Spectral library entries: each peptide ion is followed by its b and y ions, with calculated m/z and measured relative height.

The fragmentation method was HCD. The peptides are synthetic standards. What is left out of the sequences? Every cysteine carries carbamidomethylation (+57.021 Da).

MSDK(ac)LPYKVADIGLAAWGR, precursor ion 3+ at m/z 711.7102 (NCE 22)
175.12: 2.0 y1
219.08: 5.0 b2
232.14: 11.0 y2
280.65: 2.0 y5++
337.19: 5.0 y6++
365.70: 4.0 y7++
418.22: 28.0 y3
422.25: 8.0 y8++
479.76: 1.0 y9++
489.26: 60.0 y4
503.26: 2.0 b8++
504.21: 15.0 b4
552.79: 10.0 b9++
560.29: 69.0 y5
588.31: 11.0 b10++
617.30: 47.0 b5
628.86: 5.0 y12++
645.82: 48.0 b11++
673.38: 32.0 y6
702.37: 36.0 b12++
710.39: 2.0 y13++
730.40: 100.0 y7
758.92: 84.0 y14++
787.42: 45.0 b14++
815.46: 24.0 y15++
822.94: 26.0 b15++
843.48: 11.0 y8
858.46: 14.0 b16++
877.41: 5.0 b7
900.51: 9.0 y16++
951.50: 5.0 b17++
958.03: 15.0 y17++
958.51: 42.0 y9
1001.54: 26.0 y18++
1029.55: 10.0 y10
1104.58: 2.0 b9
1128.62: 4.0 y11
1175.61: 6.0 b10
1290.64: 16.0 b11
1403.72: 2.0 b12
1460.75: 5.0 b13

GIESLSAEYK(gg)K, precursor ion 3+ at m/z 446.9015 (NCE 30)
147.11: 15.0 y1
171.11: 53.0 b2
276.66: 2.0 y3++
300.16: 6.0 b3
341.18: 4.0 y4++
376.70: 4.0 y5++
387.19: 4.0 b4
389.25: 44.0 y2
420.22: 9.0 y6++
476.76: 5.0 y7++
500.27: 1.0 b5
520.27: 2.0 y8++
552.31: 63.0 y3
584.80: 1.0 y9++
681.36: 55.0 y4
752.39: 57.0 y5
839.43: 100.0 y6
952.51: 12.0 y7
1039.54: 4.0 y8

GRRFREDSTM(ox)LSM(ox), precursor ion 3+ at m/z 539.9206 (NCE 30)
166.05: 100.0 y1
185.62: 3.0 b3++
253.09: 79.0 y2
337.20: 15.0 b5++
366.17: 7.0 y3
401.73: 6.0 b6++
459.24: 56.0 b7++
553.28: 3.0 b9++
626.80: 66.0 b10++
683.34: 46.0 b11++
726.85: 20.0 b12++

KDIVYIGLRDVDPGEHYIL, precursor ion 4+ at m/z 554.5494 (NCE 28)
132.10: 61.0 y1
244.13: 6.0 b2
245.19: 6.0 y2
357.21: 7.0 b3
366.72: 1.0 b6++
414.72: 30.0 y7++
456.28: 15.0 b4
545.31: 5.0 y4
587.33: 8.0 b10++
603.32: 62.0 b16+++
619.34: 40.0 b5
636.87: 6.0 b11++
657.67: 81.0 b17+++
674.35: 4.0 y5
694.38: 100.0 b12++
695.37: 75.0 b18+++
696.37: 8.0 y18+++
713.87: 2.0 y12++
731.37: 6.0 y6
742.38: 23.0 y13++
798.92: 4.0 y14++
828.43: 16.0 y7
835.94: 17.0 b15++
904.47: 10.0 b16++

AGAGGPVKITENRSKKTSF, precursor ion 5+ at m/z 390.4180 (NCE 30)
129.07: 34.0 b2
166.09: 26.0 y1
200.10: 2.0 b3
253.12: 17.0 y2
257.12: 2.0 b4
314.15: 3.0 b5
323.18: 1.0 y8+++
354.17: 3.0 y3
480.27: 6.0 y12+++
482.26: 6.0 y4
484.27: 21.0 y8++
513.29: 5.0 y13+++
545.65: 27.0 y14+++
548.79: 6.0 y9++
564.65: 20.0 y15+++
565.99: 2.0 b17+++
583.66: 100.0 y16+++
599.31: 29.0 y10++
607.34: 4.0 y17+++
655.86: 37.0 y11++
697.39: 3.0 y6
719.90: 47.0 y12++
769.44: 14.0 y13++
817.96: 2.0 y14++
1197.62: 5.0 y10